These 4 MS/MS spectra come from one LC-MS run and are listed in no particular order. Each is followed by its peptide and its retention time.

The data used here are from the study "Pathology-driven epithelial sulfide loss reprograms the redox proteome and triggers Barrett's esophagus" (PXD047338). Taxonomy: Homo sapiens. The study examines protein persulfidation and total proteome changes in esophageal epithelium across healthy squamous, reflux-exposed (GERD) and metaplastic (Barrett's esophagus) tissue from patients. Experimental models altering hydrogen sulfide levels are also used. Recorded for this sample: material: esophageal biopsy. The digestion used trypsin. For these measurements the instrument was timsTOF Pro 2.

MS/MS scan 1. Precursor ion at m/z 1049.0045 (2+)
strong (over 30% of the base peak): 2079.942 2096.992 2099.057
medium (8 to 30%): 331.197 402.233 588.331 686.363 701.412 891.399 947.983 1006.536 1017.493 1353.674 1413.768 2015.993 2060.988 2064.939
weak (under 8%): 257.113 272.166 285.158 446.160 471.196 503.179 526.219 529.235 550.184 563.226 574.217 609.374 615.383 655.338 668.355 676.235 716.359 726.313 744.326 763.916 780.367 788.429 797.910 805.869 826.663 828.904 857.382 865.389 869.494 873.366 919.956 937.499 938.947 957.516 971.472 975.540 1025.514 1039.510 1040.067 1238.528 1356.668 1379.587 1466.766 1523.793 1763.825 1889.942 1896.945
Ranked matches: {"DSWNAGIM[Oxidation]TVM[Oxidation]SALSVAPSK": 0.99}
Matched peaks: 331.197 (y3) | 402.233 (y4) | 503.179 (b4) | 574.217 (b5) | 588.331 (y6) | 701.412 (y7) | 726.313 (b7-18) | 744.326 (b7) | 797.910 (y16(2+)) | 873.366 (b8-18) | 947.983 (y18(2+)) | 1006.536 (y10) | 1238.528 (b11) | 1353.674 (y13) | 1379.587 (b13-17) | 1466.766 (y14) | 1523.793 (y15) | 2096.992 (precursor)
Recorded at 104.2 min

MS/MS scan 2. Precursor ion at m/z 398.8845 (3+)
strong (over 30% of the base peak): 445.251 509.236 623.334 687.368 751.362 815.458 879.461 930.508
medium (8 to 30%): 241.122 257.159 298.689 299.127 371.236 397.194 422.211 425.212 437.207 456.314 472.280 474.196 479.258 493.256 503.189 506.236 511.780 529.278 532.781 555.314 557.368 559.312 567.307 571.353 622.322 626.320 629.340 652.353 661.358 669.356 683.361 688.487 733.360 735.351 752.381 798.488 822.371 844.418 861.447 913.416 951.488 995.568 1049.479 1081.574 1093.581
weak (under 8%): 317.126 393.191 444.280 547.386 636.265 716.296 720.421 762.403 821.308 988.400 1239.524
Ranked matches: {"TTIKEISM[Oxidation]QK": 0.99}
Matched peaks: 257.159 (y2-18) | 422.211 (y3) | 444.280 (b4) | 509.236 (y4) | 555.314 (b5-18) | 622.322 (y5) | 687.368 (y6-64) | 733.360 (y6-18) | 751.362 (y6) | 815.458 (y7-64) | 861.447 (y7-18) | 879.461 (y7) | 1093.581 (y9)
Recorded at 20.3 min

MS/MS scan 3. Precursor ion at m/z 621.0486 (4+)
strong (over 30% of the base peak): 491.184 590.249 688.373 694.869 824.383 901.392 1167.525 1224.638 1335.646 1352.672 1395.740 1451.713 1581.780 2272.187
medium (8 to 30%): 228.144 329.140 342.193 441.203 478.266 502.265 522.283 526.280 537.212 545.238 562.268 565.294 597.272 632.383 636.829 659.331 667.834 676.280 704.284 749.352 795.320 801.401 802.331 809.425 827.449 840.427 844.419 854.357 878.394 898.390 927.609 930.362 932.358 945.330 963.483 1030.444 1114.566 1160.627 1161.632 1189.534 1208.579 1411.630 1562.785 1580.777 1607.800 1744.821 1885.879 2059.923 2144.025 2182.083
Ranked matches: {"M[Oxidation]DIDVPDVEVQGPDWHLKM[Oxidation]PK": 0.99}
Matched peaks: 478.266 (y7(2+)) | 491.184 (b4) | 502.265 (y4-17) | 526.280 (int(HLKM[Oxidation])) | 590.249 (b5) | 632.383 (y5) | 667.834 (y11-18(2+)) | 802.331 (b7) | 840.427 (y14(2+)) | 901.392 (b8) | 1030.444 (b9) | 1160.627 (y10-64) | 1224.638 (y10) | 1335.646 (y11-17) | 1352.672 (y11) | 1411.630 (b13) | 1562.785 (y13-18) | 1580.777 (y13)
Recorded at 83.3 min

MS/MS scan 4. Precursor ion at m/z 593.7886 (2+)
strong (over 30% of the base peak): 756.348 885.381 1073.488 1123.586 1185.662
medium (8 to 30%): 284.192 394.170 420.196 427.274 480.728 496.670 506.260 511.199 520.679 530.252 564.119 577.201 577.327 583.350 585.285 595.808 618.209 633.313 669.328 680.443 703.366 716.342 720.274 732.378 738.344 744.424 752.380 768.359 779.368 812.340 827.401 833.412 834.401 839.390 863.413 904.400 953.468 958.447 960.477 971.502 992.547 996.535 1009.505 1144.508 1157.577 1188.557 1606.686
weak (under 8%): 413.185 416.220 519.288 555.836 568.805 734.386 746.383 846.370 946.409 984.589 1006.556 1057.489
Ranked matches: {"LGLM[Oxidation]SYSNSAK": 0.99}
Matched peaks: 284.192 (b3) | 506.260 (y5) | 585.285 (precursor-17(2+)) | 669.328 (y6) | 738.344 (y7-18) | 756.348 (y7) | 768.359 (b7) | 839.390 (y8-64) | 885.381 (y8-18) | 1073.488 (y10)
Recorded at 36.2 min